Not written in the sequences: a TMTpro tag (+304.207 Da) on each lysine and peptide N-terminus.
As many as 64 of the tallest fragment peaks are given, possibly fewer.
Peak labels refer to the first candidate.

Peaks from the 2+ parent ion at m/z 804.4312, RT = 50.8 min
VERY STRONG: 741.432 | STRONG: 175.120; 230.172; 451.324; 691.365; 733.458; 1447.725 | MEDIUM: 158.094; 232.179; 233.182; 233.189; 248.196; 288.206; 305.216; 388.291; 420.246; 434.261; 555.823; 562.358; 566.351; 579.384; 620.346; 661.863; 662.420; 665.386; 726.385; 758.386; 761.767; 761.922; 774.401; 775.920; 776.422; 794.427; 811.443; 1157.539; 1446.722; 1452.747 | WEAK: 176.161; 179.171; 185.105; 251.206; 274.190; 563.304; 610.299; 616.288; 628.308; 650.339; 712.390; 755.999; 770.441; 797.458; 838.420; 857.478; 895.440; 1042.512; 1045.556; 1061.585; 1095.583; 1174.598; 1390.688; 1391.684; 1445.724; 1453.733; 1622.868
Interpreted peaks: 451.324 y1; 434.261 b1; 305.216 whole tag; 1157.539 b8; 566.351 y2; 857.478 y5; 563.304 b2; 1042.512 b7; 650.339 b3; 1045.556 y7; 838.420 b5; 770.441 y4; 1174.598 y8; 895.440 b6
Candidate peptides:
1. EESTSGFDK	secure, 99%
PTMs: only the fixed ones; Formula: C57[13C]14H112N12[15N]4O25; Calculated mass: 1606.8336 Da; Mass error: +8.9 ppm; Matched intensity: 21%; Bond coverage: 8 of 8; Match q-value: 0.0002; Order not fixed by the main ion series: none

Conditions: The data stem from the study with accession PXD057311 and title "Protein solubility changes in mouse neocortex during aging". The sample comes from Mus musculus. Experimental condition: run type: fraction series; material: neocortex; fraction: basic pH fraction 42. Proteolysis was carried out with trypsin. Acquisition: HCD on Orbitrap Exploris 480.